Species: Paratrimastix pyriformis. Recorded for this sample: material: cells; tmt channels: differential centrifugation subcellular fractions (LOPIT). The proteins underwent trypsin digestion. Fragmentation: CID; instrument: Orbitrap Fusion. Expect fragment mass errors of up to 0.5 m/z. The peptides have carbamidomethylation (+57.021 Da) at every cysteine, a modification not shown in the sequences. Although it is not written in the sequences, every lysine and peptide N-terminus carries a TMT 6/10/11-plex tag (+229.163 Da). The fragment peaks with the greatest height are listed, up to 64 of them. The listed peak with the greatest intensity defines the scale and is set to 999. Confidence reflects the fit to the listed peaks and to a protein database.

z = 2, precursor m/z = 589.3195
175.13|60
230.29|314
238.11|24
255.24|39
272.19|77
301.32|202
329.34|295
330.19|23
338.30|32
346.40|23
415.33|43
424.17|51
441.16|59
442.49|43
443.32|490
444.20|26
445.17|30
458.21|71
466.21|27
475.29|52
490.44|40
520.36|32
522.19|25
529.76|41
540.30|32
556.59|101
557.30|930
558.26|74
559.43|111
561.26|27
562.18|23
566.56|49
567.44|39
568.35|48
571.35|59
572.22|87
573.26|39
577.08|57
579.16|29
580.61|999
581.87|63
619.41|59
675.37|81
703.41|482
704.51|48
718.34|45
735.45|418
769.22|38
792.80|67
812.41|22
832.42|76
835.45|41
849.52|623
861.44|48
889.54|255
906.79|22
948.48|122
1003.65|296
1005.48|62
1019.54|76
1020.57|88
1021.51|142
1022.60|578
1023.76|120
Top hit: VNPYWNR, confident
Modifications: only the fixed ones | Formula: C52[13C]4H81N14[15N]O13 | Calculated monoisotopic mass: 1176.6243 Da | Precursor mass error: +0.1 ppm | Share of listed intensity explained: 52% | Bonds covered: 5 of 6 | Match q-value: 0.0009 | Protein: Proteasome subunit beta (PAPYR_6071, A0ABQ8UJX6) | Position in protein: 109-115 | Organism: Paratrimastix pyriformis
What each peak is: 175.13 y1; 272.19 y2-NH3; 301.32 a1; 329.34 b1; 415.33 a2; 443.32 b2; 444.20 b2 iso1; 458.21 y3-NH3; 475.29 y3; 580.61 parent-H2O^2; 703.41 b4; 704.51 b4 iso1; 718.34 y5-NH3; 735.45 y5; 832.42 y6-NH3; 849.52 y6; 889.54 b5; 1003.65 b6